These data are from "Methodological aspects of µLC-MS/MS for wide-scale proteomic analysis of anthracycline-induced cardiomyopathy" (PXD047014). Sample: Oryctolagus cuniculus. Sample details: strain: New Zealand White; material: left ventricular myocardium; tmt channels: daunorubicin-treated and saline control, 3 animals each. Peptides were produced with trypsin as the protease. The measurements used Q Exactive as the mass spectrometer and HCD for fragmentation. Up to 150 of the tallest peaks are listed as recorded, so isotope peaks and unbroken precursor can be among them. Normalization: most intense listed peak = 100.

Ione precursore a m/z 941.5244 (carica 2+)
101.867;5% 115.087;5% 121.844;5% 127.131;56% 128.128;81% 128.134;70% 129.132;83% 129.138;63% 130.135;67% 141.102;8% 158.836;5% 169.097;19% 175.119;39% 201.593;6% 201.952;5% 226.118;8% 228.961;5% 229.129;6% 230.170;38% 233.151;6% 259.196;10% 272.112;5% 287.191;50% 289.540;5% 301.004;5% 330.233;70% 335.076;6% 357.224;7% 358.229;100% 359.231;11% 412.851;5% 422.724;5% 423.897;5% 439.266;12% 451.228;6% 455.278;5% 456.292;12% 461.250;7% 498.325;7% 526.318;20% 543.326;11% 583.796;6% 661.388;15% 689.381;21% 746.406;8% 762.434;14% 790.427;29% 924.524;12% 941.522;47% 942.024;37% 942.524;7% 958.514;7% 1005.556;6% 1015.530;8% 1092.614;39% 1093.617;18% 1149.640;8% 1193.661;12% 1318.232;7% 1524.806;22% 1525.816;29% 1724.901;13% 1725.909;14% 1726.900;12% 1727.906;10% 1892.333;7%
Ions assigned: 175.119 = y1 +R; 456.292 = y4 +PLA; 543.326 = y5 +S; 924.524 = y9; 1092.614 = y11 +PA; 1193.661 = y12 +T; 1524.806 = y15 +PAY; 287.191 = b1 +[+229.1629]-G; 358.229 = b2 +A; 455.278 = b3 +P; 526.318 = b4 +A; 689.381 = b5 +Y; 790.427 = b6 +T; 958.514 = b8 +PA; 1015.530 = b9 +G; 229.129 = y2-NH3; 439.266 = y4-NH3; 259.196 = a1; 330.233 = a2; 498.325 = a4; 661.388 = a5; 762.434 = a6; 941.522 = precursor^2+; 141.102 = int. AP-CO; 169.097 = int. AP; 226.118 = int. PQ; 451.228 = int. PAGPQ; 230.170 = whole tag; 127.131 = tag reporter; 128.128 = tag reporter; 128.134 = tag reporter; 129.132 = tag reporter; 129.138 = tag reporter; 130.135 = tag reporter; 359.231 = b2 M+1; 942.024 = precursor^2+ M+1; 942.524 = precursor^2+ M+2; 1093.617 = y11 M+1; 1525.816 = y15 M+1
Best hit: [+229.1629]-GAPAYTPAGPQVSPLAR [99%]
Modifications: a TMT 6/10/11-plex tag on the N-terminus
Mass error: +1.7 ppm
Cleavages seen: 11 of 16
Residues the ladder does not order: P7-A8, P10-V12, P14-A16